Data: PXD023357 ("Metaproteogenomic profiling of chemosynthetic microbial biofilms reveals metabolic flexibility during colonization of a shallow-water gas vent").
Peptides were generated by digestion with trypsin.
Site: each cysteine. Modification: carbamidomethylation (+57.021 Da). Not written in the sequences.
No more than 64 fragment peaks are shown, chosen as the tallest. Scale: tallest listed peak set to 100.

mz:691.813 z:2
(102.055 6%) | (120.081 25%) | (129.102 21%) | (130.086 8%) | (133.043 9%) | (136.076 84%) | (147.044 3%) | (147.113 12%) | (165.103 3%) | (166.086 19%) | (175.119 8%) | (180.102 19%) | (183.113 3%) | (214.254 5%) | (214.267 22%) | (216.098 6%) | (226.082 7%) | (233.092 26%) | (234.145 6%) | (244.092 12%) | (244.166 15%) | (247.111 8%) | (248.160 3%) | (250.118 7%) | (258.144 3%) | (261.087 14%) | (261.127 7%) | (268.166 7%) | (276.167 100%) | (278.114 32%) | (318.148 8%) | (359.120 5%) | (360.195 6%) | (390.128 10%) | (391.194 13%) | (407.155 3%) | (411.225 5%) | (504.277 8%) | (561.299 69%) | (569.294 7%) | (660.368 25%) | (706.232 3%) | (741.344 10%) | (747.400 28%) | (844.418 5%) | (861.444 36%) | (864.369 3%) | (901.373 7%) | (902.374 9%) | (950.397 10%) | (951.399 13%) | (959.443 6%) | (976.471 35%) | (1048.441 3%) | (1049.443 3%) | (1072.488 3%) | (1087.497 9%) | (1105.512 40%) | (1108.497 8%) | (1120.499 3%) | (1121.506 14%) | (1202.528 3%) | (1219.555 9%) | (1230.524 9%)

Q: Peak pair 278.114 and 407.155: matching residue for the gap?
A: Peak-to-peak difference 129.041; matches glutamate (E), residue mass 129.043.

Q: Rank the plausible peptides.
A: YNEDNSVGLDTR
Confidence: firm, 99%
Alternatives: nothing close

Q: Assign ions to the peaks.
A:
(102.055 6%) immonium E | (120.081 25%) unassigned | (129.102 21%) unassigned | (130.086 8%) unassigned | (133.043 9%) unassigned | (136.076 84%) immonium Y | (147.044 3%) unassigned | (147.113 12%) unassigned | (165.103 3%) unassigned | (166.086 19%) unassigned | (175.119 8%) y1 | (180.102 19%) unassigned | (183.113 3%) unassigned | (214.254 5%) unassigned | (214.267 22%) unassigned | (216.098 6%) internal NE-CO | (226.082 7%) internal NE-H2O | (233.092 26%) unassigned | (234.145 6%) unassigned | (244.092 12%) internal NE | (244.166 15%) unassigned | (247.111 8%) unassigned | (248.160 3%) unassigned | (250.118 7%) a2 | (258.144 3%) unassigned | (261.087 14%) b2-NH3 | (261.127 7%) unassigned | (268.166 7%) unassigned | (276.167 100%) y2 | (278.114 32%) b2 | (318.148 8%) unassigned | (359.120 5%) internal NED | (360.195 6%) unassigned | (390.128 10%) b3-NH3 | (391.194 13%) y3 | (407.155 3%) b3 | (411.225 5%) unassigned | (504.277 8%) y4 | (561.299 69%) y5 | (569.294 7%) unassigned | (660.368 25%) y6 | (706.232 3%) b6-NH3 | (741.344 10%) unassigned | (747.400 28%) y7 | (844.418 5%) y8-NH3 | (861.444 36%) y8 | (864.369 3%) unassigned | (901.373 7%) unassigned | (902.374 9%) unassigned | (950.397 10%) unassigned | (951.399 13%) unassigned | (959.443 6%) y9-NH3 | (976.471 35%) y9 | (1048.441 3%) unassigned | (1049.443 3%) unassigned | (1072.488 3%) unassigned | (1087.497 9%) y10-H2O | (1105.512 40%) y10 | (1108.497 8%) unassigned | (1120.499 3%) unassigned | (1121.506 14%) unassigned | (1202.528 3%) y11-NH3 | (1219.555 9%) y11 | (1230.524 9%) unassigned

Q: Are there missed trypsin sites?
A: No missed sites.

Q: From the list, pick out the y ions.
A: y1, y2, y3, y4, y5, y6, y7, y8, y9, y10 and y11.

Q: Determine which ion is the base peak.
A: At m/z 276.167: y2, corresponding to the last 2 residues (TR), charge 1+.

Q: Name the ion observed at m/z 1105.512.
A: That peak, m/z 1105.512, is y10: the last 10 residues (EDNSVGLDTR), charge 1+.